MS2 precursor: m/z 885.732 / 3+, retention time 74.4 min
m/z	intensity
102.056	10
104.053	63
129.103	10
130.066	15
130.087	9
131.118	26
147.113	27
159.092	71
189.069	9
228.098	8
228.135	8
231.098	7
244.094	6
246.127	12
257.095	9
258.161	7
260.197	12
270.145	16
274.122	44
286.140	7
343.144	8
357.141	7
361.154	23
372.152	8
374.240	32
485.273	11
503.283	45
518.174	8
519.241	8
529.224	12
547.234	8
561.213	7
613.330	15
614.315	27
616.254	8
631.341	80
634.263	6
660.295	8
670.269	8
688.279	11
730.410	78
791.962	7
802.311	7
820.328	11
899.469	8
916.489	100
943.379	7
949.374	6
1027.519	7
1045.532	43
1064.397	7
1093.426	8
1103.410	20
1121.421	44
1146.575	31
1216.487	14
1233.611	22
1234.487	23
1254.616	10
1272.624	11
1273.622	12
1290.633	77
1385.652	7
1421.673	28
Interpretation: LC[+57.0215]SWSGEEDGLMGSTEWVQENLK
ID confidence: very strong
Mods: carbamidomethylation on C2
Molecular formula: C113H171N29O41S2
Theoretical neutral mass: 2654.1629 Da
Intensity explained: 85%
Backbone bonds with an ion: 20 of 22
Source protein: Aminopeptidase NAALADL1-like (LOC116297040, A0A6P8HXE0)
Protein positions: 392-414
Residues whose order the peaks leave open: L1-C2, G6-E7
Interpreted peaks: y1 at 147.113; y2 at 260.197; y3 at 374.240; y4 at 503.283; y5 at 631.341; y6 at 730.410; y7 at 916.489; y8 at 1045.532; y9 at 1146.575; y10 at 1233.611; y11 at 1290.633; y12 at 1421.673; b2 at 274.122; b3 at 361.154; b4 at 547.234; b5 at 634.263; b7 at 820.328; b8 at 949.374; b9 at 1064.397; b10 at 1121.421; y1-H2O at 129.103; y1-NH3 at 130.087; y4-H2O at 485.273; y5-H2O at 613.330; y5-NH3 at 614.315; y7-NH3 at 899.469; y8-H2O at 1027.519; y11-H2O at 1272.624; b3-H2O at 343.144; b4-H2O at 529.224; b5-H2O at 616.254; b10-H2O at 1103.410; b11-H2O at 1216.487; a2 at 246.127; a4 at 519.241; a10 at 1093.426; int MG at 189.069; int VQ at 228.135; int TE at 231.098; int EN at 244.094; int DGL at 286.140; int QEN at 372.152; Imm-E at 102.056; Imm-M at 104.053; Imm-W at 159.092; y11-H2O 13C at 1273.622

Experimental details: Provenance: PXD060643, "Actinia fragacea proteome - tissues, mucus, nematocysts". Sample organism: Actinia fragacea. Experimental condition: extract: SDT buffer protein extract, trypsin digest. The sample was digested using trypsin. MS/MS on Q Exactive HF, fragmentation by HCD.